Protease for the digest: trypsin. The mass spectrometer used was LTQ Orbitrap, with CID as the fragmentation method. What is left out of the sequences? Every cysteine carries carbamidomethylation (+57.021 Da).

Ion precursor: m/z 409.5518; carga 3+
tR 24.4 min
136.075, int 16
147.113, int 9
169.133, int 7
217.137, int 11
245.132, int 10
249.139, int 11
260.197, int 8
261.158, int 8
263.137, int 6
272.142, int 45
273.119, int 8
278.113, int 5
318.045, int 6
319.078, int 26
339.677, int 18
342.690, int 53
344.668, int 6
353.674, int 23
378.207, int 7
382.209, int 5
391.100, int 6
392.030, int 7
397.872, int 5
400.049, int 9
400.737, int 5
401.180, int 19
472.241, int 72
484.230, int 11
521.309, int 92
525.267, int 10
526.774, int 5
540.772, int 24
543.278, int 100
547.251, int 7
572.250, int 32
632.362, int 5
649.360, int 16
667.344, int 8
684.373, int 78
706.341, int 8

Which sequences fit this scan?
KVDEAYNFLK
Match probability: 0.99
Next best: none close

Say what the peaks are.
136.075 is Y immonium, 147.113 is y(1)+, 260.197 is y(2)+, 261.158 is y(4)++, 263.137 is b(5)-H2O++, 272.142 is b(5)++, 278.113 is internal-YN, 342.690 is y(5)++, 344.668 is b(6)-H2O++, 353.674 is b(6)++, 378.207 is y(6)++, 472.241 is b(4)+, 484.230 is b(8)++, 521.309 is y(4)+, 525.267 is b(5)-H2O+, 540.772 is b(9)++, 543.278 is b(5)+, 667.344 is y(5)-NH3+, 684.373 is y(5)+, 706.341 is b(6)+